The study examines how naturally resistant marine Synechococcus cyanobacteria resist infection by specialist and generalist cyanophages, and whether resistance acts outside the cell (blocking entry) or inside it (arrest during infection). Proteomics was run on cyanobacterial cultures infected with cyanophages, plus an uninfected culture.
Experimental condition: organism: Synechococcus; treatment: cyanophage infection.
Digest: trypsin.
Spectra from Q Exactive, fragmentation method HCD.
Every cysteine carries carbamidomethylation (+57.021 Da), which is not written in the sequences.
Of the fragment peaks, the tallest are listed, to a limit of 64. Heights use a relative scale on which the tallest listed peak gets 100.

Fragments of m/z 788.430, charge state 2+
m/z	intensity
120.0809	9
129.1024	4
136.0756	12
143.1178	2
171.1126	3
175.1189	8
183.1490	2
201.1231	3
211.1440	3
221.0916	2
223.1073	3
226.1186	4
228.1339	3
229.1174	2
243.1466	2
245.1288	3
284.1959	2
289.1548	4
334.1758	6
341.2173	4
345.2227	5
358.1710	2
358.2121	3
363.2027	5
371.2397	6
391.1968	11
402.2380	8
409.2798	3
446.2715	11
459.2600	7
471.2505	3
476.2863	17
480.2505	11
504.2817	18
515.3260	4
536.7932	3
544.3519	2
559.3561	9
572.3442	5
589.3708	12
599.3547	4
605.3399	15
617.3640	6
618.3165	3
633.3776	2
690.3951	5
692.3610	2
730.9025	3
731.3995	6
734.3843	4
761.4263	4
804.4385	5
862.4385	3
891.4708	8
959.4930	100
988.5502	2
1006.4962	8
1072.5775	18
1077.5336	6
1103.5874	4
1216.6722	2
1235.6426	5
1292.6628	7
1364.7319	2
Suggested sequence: LGLGYLPQEPSVFR (confident)
Mods: none
Chemical formula: C74H114N18O20
Calculated monoisotopic mass: 1574.8457 Da
Observed mass: 1574.845 Da
Order not fixed by the main ion series: L1-G2, P10-F13
Identified fragments: y1+ +R (175.1189), y5+ (605.3399), y6+ +E (734.3843), y7+ +Q (862.4385), y8+ +P (959.4930), y8++ (480.2505), y9+ +L (1072.5775), y9++ (536.7932), y10+ +Y (1235.6426), y11+ +G (1292.6628), b2+ +LG (171.1126), b3+ +L (284.1959), b4+ +G (341.2173), b5+ +Y (504.2817), b6+ +L (617.3640), b6-H2O+ (599.3547), a2+ (143.1178), a5+ (476.2863), a6+ (589.3708), LP-CO internal (183.1490), LP internal (211.1440), GY internal (221.0916), PQ internal (226.1186), GLG internal (228.1339), LGY internal (334.1758), GLGY internal (391.1968), imm. F (120.0809), imm. Y (136.0756)